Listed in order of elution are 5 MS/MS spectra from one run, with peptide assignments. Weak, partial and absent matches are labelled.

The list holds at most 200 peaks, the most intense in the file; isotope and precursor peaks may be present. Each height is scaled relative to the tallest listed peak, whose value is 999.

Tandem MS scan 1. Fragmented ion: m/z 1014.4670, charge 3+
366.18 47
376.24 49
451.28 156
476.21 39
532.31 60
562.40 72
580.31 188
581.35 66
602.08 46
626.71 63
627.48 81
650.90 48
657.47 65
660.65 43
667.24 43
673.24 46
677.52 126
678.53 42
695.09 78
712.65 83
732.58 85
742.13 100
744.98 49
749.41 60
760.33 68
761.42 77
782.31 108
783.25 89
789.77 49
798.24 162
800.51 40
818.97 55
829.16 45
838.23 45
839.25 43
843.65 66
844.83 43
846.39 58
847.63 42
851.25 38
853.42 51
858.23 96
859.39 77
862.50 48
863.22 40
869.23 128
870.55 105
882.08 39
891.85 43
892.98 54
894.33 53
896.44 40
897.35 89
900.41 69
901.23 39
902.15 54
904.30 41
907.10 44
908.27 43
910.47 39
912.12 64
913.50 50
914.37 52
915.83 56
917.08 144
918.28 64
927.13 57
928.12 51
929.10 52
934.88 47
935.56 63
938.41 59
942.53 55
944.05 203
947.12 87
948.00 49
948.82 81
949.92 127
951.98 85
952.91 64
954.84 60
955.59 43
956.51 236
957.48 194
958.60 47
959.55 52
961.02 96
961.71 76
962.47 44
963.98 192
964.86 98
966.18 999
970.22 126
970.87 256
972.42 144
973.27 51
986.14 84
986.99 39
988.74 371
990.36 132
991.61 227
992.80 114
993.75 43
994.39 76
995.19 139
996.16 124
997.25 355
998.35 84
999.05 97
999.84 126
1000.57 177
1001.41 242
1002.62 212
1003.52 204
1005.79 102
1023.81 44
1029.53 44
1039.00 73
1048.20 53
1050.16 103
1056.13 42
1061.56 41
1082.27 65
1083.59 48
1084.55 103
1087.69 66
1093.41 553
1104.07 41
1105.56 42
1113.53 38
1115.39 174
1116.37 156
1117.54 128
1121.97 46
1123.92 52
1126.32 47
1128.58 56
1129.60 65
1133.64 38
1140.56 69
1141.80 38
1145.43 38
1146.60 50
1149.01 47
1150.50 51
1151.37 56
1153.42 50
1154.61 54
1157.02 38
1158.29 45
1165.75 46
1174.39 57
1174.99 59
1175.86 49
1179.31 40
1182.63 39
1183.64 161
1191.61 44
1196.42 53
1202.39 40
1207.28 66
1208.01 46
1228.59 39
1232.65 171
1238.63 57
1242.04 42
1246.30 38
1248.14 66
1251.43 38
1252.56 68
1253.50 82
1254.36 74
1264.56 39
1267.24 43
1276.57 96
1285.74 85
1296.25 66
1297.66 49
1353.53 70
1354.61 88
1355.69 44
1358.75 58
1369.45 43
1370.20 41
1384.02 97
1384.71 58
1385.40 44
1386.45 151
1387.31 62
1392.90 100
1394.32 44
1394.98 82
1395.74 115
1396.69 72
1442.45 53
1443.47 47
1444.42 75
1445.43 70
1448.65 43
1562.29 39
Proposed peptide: [+304.2071]-ASS[+79.9663]IDSASNTELQTHDMSSDEK[+304.2071]
Confidence: 45%
Next best: [+304.2071]-AS[+79.9663]SIDSASNTELQTHDMSSDEK[+304.2071] (prob. 35%); [+304.2071]-ASSIDS[+79.9663]ASNTELQTHDMSSDEK[+304.2071] (prob. 5%)
Identified fragments, assuming the first: 376.24: b(1); 451.28: y(1); 580.31: y(2); 581.35: y(2) isotope; 760.33: b(5)-H3PO4; 782.31: y(4); 798.24: y(11)++; 858.23: b(5); 869.23: y(5); 963.98: b(15)++; 970.22: y(14)++; 972.42: b(16)-H3PO4++; 1000.57: y(6); 1115.39: y(7); 1116.37: y(7) isotope; 1252.56: y(8); 1353.53: y(9)

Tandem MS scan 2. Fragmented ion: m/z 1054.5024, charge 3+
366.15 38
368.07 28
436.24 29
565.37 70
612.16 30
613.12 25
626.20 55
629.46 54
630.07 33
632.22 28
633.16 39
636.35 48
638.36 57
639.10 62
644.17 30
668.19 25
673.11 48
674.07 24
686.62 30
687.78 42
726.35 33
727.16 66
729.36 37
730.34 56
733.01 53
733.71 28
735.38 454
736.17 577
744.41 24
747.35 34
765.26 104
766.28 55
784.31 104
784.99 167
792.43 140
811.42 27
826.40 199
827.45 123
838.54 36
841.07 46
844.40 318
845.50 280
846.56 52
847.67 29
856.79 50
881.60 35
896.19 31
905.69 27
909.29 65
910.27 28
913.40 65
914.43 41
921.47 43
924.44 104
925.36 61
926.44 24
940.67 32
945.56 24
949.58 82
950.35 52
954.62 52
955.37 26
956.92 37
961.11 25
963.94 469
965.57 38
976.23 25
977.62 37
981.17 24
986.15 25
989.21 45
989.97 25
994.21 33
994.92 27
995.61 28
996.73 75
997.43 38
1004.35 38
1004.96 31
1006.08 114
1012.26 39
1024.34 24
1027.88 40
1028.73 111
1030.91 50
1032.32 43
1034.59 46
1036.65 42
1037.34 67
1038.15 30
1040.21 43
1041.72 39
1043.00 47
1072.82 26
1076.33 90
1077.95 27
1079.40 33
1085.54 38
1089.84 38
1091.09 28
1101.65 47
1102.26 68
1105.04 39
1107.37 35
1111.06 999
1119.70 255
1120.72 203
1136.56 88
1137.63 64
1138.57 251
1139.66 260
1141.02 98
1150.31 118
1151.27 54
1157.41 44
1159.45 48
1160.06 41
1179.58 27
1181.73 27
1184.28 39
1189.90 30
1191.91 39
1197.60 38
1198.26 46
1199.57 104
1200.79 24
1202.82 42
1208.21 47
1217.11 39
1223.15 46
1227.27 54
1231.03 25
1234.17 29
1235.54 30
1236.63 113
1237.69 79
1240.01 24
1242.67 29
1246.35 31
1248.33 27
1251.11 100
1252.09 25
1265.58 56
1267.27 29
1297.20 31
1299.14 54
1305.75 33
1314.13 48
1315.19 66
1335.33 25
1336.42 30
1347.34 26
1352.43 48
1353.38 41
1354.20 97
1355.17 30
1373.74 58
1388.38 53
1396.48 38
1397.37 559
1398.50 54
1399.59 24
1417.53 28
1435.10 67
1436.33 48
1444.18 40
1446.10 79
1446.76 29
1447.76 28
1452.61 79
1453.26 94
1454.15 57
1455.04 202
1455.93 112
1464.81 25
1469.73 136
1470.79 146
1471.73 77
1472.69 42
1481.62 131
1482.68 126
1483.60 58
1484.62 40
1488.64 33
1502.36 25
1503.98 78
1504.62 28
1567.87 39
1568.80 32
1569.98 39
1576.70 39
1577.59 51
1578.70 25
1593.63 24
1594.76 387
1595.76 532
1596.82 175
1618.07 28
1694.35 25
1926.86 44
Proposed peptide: [+304.2071]-MEAEGSLNSEELPPHPQSPPPPPS[+79.9663]PR
Confidence: 80%
Next best: [+304.2071]-MEAEGSLNSEELPPHPQS[+79.9663]PPPPPSPR (prob. 20%)
Identified fragments, assuming the first: 436.24: b(1); 565.37: b(2); 636.35: b(3); 730.34: y(6); 736.17: y(13)++; 765.26: b(4); 766.28: b(4) isotope; 784.31: y(14)++; 826.40: y(8)-H3PO4; 924.44: y(8); 925.36: y(8) isotope; 963.94: b(15)++; 1076.33: b(17)++; 1119.70: b(18)++; 1136.56: b(8); 1137.63: b(8) isotope; 1138.57: y(11)-H3PO4; 1139.66: y(10); 1150.31: y(22)-H3PO4++; 1236.63: y(11); 1237.69: y(11) isotope; 1373.74: y(12); 1469.73: y(14)-H3PO4; 1470.79: y(13); 1471.73: y(13) isotope; 1481.62: b(11); 1482.68: b(11) isotope; 1567.87: y(14); 1568.80: y(14) isotope; 1594.76: b(12)

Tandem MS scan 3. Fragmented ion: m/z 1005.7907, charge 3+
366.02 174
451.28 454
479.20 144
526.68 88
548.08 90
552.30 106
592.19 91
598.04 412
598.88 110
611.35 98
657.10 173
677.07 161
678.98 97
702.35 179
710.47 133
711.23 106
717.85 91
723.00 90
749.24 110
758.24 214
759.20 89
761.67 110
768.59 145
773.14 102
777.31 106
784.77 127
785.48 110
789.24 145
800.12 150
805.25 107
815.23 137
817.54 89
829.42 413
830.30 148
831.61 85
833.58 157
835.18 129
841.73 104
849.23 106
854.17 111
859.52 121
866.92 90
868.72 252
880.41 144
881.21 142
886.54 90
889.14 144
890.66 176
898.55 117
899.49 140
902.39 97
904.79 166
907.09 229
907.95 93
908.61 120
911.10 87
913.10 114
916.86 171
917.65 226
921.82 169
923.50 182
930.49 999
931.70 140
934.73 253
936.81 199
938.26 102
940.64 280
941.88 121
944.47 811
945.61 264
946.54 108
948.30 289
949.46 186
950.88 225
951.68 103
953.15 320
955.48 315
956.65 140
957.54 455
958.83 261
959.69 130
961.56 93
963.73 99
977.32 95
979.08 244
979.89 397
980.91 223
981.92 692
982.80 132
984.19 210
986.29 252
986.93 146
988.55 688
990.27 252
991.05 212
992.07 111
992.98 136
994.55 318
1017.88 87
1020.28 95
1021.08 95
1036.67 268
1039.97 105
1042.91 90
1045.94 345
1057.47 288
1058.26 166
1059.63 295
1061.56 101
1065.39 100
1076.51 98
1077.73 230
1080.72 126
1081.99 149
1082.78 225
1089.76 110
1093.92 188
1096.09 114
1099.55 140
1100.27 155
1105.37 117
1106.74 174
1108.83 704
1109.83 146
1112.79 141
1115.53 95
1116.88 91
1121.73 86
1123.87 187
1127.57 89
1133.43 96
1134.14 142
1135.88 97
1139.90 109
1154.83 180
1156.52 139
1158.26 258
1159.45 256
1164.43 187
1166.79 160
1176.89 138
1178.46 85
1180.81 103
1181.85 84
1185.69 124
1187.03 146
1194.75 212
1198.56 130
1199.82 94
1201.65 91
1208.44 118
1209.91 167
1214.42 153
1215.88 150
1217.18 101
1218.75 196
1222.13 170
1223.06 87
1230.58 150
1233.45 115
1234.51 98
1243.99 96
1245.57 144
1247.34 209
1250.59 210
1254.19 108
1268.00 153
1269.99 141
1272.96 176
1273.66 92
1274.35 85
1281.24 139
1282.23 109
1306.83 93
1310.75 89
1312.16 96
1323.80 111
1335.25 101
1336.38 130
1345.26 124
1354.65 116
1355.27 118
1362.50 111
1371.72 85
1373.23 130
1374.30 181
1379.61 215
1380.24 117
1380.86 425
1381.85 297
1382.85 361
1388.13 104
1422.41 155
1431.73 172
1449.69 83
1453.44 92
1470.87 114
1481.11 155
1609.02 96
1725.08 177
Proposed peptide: [+304.2071]-NS[+79.9663]VDLEDYEEQDHLDAC[+57.0215]FK[+304.2071]
Confidence: 95%
Mods: a TMTpro tag on the N-terminus, phosphorylation on S2, carbamidomethylation on C17 and a TMTpro tag on K19
Chemical formula: C114[13C]14H194N27[15N]4O48PS
Bond coverage: 6 of 18
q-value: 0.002
Stretches of unproven order: N1-D4, L5-D12, A16-F18
Identified fragments: 451.28: y(1); 598.04: y(7)++; 702.35: b(4)-H3PO4; 829.42: y(4); 830.30: y(4) isotope; 944.47: y(5); 945.61: y(5) isotope; 979.89: b(13)++; 1057.47: y(6); 1093.92: b(15)++; 1108.83: y(15)++

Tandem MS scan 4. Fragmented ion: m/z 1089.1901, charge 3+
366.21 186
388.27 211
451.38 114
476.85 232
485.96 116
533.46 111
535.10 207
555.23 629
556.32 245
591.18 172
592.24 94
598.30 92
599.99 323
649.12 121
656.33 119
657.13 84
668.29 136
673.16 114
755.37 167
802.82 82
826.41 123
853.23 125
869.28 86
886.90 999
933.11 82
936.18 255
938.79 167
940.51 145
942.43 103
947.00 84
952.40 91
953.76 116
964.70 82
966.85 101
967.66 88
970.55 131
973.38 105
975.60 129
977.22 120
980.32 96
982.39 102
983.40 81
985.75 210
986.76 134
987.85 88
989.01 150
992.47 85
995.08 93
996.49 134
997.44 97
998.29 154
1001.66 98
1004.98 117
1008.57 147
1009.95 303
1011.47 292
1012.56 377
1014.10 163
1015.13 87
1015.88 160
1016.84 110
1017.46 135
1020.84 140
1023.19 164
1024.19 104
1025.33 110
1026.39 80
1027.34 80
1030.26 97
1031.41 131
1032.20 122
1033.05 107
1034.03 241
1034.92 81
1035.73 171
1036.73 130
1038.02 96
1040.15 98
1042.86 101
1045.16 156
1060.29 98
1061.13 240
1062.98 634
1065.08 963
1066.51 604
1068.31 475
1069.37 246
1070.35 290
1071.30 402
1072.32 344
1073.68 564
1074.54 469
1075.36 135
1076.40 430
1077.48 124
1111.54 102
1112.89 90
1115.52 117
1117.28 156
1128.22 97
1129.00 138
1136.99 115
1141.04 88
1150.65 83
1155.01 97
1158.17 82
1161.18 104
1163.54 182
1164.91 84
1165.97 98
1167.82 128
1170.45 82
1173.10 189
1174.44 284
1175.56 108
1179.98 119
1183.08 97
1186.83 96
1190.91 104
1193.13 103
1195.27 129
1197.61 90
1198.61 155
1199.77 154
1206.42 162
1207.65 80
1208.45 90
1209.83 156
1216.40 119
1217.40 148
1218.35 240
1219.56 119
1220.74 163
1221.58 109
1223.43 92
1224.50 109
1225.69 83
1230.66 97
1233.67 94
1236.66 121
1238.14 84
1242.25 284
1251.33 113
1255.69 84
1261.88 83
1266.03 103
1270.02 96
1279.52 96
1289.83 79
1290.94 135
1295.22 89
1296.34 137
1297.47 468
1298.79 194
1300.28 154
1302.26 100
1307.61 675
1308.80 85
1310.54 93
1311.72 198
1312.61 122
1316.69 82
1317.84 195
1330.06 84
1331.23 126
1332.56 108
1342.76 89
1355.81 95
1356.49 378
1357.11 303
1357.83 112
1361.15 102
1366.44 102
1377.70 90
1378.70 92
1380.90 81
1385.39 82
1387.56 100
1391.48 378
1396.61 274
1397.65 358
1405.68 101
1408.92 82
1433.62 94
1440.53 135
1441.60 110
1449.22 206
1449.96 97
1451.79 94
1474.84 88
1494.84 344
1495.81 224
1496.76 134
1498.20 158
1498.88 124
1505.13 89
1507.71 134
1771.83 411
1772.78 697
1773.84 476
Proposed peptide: [+304.2071]-T[+79.9663]FGYNTIDVVPAYEHYANSALPGEPR
Confidence: 90%
Next best: [+304.2071]-TFGYNT[+79.9663]IDVVPAYEHYANSALPGEPR (prob. 5%)
Mods: a TMTpro tag on the N-terminus and phosphorylation on T1
Chemical formula: C139[13C]7H215N34[15N]2O47P
Bond coverage: 7 of 25
Stretches of unproven order: T1-T6, I7-V10, P11-Y16, S19-A20, P22-R26
Identified fragments, assuming the first: 555.23: y(5); 556.32: y(5) isotope; 668.29: y(6); 755.37: b(4)-H3PO4; 826.41: y(8); 886.90: y(16)++; 940.51: y(9); 1011.47: y(10); 1068.31: b(6); 1069.37: b(6) isotope; 1128.22: b(16)++; 1163.54: b(17)++ or b(7)-H2O; 1198.61: b(8)-H3PO4; 1220.74: b(18)++; 1307.61: b(21)-H3PO4++; 1356.49: b(21)++; 1771.83: y(16)

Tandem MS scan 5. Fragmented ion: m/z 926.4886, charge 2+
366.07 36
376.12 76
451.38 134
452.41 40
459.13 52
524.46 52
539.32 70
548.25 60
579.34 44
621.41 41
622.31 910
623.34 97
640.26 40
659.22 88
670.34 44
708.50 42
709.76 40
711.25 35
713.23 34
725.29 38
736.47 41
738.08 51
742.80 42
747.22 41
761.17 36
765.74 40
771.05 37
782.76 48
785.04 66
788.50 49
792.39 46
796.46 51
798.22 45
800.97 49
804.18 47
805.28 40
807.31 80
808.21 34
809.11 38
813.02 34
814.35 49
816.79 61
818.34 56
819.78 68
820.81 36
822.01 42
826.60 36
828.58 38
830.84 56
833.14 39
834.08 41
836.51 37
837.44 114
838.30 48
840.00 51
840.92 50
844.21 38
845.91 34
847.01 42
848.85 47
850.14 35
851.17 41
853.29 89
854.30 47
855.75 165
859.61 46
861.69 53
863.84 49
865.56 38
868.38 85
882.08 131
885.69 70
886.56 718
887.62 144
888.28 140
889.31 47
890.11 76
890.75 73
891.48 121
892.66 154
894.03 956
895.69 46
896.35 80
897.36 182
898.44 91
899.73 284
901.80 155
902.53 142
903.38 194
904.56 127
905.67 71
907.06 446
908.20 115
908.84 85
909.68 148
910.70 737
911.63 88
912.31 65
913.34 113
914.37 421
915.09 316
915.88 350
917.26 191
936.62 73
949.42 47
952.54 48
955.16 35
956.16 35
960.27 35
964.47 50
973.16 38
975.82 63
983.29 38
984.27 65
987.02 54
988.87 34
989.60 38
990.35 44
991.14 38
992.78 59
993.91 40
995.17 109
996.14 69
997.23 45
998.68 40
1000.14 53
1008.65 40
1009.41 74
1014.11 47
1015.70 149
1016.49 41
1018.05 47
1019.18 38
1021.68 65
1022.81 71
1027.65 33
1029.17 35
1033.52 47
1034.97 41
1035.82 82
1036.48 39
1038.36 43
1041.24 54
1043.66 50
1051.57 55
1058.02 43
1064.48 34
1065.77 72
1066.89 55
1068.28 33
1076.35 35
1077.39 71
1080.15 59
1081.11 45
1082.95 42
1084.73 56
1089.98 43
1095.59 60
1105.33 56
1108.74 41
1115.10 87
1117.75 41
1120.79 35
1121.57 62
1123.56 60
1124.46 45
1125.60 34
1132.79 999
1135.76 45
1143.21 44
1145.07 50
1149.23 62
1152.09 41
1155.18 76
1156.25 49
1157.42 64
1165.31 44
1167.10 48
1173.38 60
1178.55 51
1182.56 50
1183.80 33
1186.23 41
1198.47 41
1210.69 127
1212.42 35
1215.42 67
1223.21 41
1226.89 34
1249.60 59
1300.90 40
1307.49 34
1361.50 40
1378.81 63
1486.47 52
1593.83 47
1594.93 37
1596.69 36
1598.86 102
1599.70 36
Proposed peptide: [+304.2071]-AYT[+79.9663]PVVVTLWYR
Confidence: 99%
Mods: a TMTpro tag on the N-terminus and phosphorylation on T3
Chemical formula: C80[13C]7H132N17[15N]2O23P
Bond coverage: 5 of 11
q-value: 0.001
Stretches of unproven order: A1-Y2, V7-R12
Identified fragments: 539.32: b(2); 622.31: b(3)-H3PO4; 623.34: b(3)-H3PO4 isotope; 837.44: y(6); 838.30: y(6) isotope; 936.62: y(7); 1015.70: b(6); 1035.82: y(8); 1117.75: b(8)-H3PO4; 1132.79: y(9); 1378.81: y(11)-H3PO4

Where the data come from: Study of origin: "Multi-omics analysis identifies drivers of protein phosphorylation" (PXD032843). Sample source (organism): Mus musculus. Recorded for this sample: strain: Collaborative Cross strains (mixed in multiplex); material: kidney; treatment: fasted 6 hours; extract: Fe-NTA phosphopeptide enrichment; multiplexed samples: male and female mice of 58 Collaborative Cross strains plus pooled reference. Digestion was done with trypsin. Fragment ions were generated by CID. Fragments were measured at unit resolution, so match them within 0.5 m/z.